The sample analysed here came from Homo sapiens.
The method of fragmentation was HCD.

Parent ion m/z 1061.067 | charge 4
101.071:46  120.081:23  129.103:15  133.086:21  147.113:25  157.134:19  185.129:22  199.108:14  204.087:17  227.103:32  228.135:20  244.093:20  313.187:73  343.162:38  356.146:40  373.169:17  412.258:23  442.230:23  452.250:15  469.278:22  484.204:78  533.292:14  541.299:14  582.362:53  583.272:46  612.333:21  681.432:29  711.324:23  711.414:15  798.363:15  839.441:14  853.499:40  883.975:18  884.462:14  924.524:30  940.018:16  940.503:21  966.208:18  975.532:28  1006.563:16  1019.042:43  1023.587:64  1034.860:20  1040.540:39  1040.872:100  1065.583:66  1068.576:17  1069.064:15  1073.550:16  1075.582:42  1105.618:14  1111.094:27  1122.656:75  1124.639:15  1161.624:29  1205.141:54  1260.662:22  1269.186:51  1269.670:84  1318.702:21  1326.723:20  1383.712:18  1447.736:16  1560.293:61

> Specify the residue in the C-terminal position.
K, lysine.

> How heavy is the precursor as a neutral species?
4240.239 Da, from (m/z − 1.00728) × 4.

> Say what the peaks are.
147.113,y1 +K
853.499,y7
1065.583,y9 +PD
533.292,y9++
975.532,y17++
1019.042,y18++ +S
1075.582,y19++ +L
1111.094,y20++ +A
1161.624,y21++ +T
1205.141,y22++ +S
1269.186,y23++ +Q
1318.702,y24++ +V
1560.293,y28++
1040.540,y28+++
1073.550,y29+++ +V
185.129,b2 +AL
313.187,b3 +Q
412.258,b4 +V
469.278,b5 +G
582.362,b6 +I
681.432,b7 +V
924.524,b9 +DQ
1023.587,b10 +V
1122.656,b11 +V
129.103,y1-H2O
839.441,y14-NH3++
1260.662,y23-NH3++
452.250,b5-NH3
1006.563,b10-NH3
1105.618,b11-NH3
157.134,a2
199.108,int(PE-CO)
227.103,int(PE)
228.135,int(QV)
244.093,int(DQ)
343.162,int(VDQ)
356.146,int(PEE)
442.230,int(VDQV)
484.204,int(PEEQ)
583.272,int(PEEQV)
101.071,imm(Q)
1040.872,y28+++ isotope

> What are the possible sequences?
ALQVGIVDQVVPEEQVQSTALSAIAQWMAIPDHARQLTK [very high, 99%]

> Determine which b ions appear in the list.
b2, b3, b4, b5, b6, b7, b9, b10 and b11.

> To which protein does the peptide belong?
Enoyl-CoA delta isomerase 1, mitochondrial (ECI1, P42126), residues 217 to 255.

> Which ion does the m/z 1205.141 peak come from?
At m/z 1205.141: y22++, corresponding to the last 22 residues (STALSAIAQWMAIPDHARQLTK), charge 2+.